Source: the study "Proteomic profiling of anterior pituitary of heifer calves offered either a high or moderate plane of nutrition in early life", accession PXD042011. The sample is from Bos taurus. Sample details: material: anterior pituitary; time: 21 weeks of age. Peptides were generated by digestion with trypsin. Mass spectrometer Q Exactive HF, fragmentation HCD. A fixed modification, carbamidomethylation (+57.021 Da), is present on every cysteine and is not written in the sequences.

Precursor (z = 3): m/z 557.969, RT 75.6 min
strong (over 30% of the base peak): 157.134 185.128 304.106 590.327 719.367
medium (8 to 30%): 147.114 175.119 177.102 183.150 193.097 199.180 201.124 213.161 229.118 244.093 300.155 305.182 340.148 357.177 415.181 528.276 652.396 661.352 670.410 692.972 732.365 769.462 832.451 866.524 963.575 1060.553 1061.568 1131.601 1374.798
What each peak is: 147.11 y1 +K, 590.33 y5, 719.37 y6 +E, 832.45 y7 +L, 1060.55 y9 +DL, 1131.60 y10 +A, 185.13 b2 +AL, 157.13 a2, 300.16 int DLA, 357.18 int LQD, 415.18 int DLAD
Shortlist:
1) ALQDLADLLETGREK | 99%
Modified residues: none
Formula: C71H122N20O26
Protein: Spectrin repeat containing nuclear envelope protein 1 (SYNE1, F1MXF3)
Species: Bos taurus
Residues the ladder does not order: A1-L2, Q3-L5, D7-L8, T11-E14